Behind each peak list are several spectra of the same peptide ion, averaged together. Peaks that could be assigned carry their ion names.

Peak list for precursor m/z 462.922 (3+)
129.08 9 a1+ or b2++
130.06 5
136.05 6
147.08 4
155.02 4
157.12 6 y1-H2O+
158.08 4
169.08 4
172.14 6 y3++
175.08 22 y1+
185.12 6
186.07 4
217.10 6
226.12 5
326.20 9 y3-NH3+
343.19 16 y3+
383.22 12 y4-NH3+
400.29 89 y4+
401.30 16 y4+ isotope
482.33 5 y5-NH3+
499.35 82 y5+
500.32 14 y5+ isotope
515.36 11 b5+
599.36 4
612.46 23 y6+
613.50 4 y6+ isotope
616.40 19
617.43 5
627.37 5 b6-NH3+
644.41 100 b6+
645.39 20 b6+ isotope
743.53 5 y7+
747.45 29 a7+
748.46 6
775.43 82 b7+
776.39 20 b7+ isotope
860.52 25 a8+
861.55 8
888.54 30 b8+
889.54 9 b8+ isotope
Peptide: RVTTGEMLVGPAR, very high, 99%
Chemical formula: C58H103N19O18S
Explained intensity: 88%
Bonds covered: 7 of 12
Stretches of unproven order: R1-G5, P11-A12

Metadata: Species of origin: Zea mays. For these spectra the fragmentation method was HCD. Fragment m/z values are accurate only to about 0.5.